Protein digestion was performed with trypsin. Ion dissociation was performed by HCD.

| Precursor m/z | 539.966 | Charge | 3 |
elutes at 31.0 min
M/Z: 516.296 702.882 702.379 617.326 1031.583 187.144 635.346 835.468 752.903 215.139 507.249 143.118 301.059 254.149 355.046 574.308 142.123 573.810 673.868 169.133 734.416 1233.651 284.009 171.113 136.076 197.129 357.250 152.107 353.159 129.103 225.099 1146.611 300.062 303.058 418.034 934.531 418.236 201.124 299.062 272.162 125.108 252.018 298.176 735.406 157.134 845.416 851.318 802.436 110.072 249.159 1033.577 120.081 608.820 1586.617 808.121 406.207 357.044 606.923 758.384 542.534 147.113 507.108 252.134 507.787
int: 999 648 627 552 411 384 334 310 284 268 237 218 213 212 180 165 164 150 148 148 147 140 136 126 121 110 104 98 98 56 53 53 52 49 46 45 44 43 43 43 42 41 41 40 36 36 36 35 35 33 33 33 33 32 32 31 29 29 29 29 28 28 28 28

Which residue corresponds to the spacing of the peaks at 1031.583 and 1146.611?
The separation is 115.028, consistent with aspartate (D) at residue mass 115.027.

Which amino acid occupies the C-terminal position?
Arginine (R)

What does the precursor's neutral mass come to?
Subtract 1.00728 from the m/z and multiply the result by 3: 1616.876 Da.

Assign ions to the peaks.
y10++ (516.296); y14++ M+1 (702.882); y14++ (702.379); y12++ (617.326); y10+ (1031.583); a2+ (187.144); y6+ (635.346); y8+ (835.468); y15++ (752.903); b2+ (215.139); y5+ (507.249); internal GI-CO (143.118); b3-H2O+ (254.149); y11++ M+1 (574.308); y11++ (573.810); y13++ (673.868); y7+ (734.416); y12+ (1233.651); internal GI (171.113); b2-H2O+ (197.129); y11+ (1146.611); y9+ (934.531); y8++ (418.236); internal IS (201.124); b3+ (272.162); internal PVT (298.176); y4+ (406.207); y10-NH3++ (507.787)

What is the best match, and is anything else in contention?
* LTGISDPVTVKTSGSR: 99%